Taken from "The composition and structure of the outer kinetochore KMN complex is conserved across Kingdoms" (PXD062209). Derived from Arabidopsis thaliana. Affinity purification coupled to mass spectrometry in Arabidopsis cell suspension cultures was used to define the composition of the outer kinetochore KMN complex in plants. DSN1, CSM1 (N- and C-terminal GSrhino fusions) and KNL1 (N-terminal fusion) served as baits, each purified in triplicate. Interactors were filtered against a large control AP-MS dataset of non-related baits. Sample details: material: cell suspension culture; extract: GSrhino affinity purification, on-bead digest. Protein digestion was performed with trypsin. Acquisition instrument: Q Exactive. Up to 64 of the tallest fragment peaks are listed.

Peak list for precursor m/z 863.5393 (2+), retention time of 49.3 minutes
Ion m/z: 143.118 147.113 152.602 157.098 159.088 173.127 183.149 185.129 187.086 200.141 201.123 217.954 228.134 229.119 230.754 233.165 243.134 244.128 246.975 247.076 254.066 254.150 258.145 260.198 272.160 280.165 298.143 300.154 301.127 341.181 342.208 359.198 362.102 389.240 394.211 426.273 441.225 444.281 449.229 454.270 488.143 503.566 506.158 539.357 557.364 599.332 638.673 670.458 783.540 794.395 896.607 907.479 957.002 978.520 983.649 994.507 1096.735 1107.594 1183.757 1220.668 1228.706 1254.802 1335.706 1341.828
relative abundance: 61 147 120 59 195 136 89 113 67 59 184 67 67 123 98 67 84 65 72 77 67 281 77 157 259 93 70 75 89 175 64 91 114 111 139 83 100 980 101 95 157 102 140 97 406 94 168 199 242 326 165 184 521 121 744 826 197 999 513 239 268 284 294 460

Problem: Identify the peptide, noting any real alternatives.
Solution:
#1 LASLSASLSLLLLPSLK - high

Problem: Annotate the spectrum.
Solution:
* 444.281 = y4
* 983.649 = y9
* 1183.757 = y11
* 1341.828 = y13
* 557.364 = y5
* 1254.802 = y12
* 254.150 = b3-H2O
* 272.160 = b3
* 783.540 = y7
* 670.458 = y6
* 1096.735 = y10
* 201.123 = SL internal
* 896.607 = y8
* 260.198 = y2
* 147.113 = y1
* 173.127 = SL-CO internal
* 185.129 = b2
* 539.357 = y5-H2O
* 454.270 = b5-H2O
* 426.273 = y4-H2O

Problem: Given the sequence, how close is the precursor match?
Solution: Taking 863.5399 as the calculated m/z, the error equals -0.7 ppm.

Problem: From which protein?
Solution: non-specific serine/threonine protein kinase (Q9MAI7), residues 566 to 582 (not unique: other genes encoding it, 7).